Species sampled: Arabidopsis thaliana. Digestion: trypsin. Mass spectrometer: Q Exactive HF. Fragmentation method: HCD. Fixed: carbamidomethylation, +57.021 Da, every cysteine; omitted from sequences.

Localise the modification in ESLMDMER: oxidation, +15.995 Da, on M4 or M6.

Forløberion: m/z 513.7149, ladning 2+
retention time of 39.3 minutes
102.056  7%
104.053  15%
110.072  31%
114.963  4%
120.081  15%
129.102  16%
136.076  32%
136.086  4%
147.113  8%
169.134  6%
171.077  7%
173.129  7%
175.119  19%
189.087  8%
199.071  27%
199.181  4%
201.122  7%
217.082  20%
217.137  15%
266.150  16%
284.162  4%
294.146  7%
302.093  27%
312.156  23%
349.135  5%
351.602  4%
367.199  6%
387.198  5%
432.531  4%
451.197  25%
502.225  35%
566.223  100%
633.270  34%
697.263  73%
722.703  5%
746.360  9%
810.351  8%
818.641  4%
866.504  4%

M6 bears the modification, and the peptide is ESLMDM[+15.9949]ER. Ion evidence (y(3) at 451.197 and y(4) at 566.223) fits M6, not M4.

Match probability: 0.99
Ion assignments:
m/z 175.119: y(1)
m/z 451.197: y(3)
m/z 566.223: y(4)
m/z 697.263: y(5)
m/z 349.135: y(5)(2+)
m/z 810.351: y(6)
m/z 217.082: b(2)
m/z 387.198: y(3)-CH4SO
m/z 502.225: y(4)-CH4SO
m/z 633.270: y(5)-CH4SO
m/z 199.071: b(2)-H2O
m/z 312.156: b(3)-H2O
m/z 102.056: a(1)
m/z 189.087: a(2)
m/z 173.129: internal SL-CO
m/z 201.122: internal SL
m/z 104.053: imm M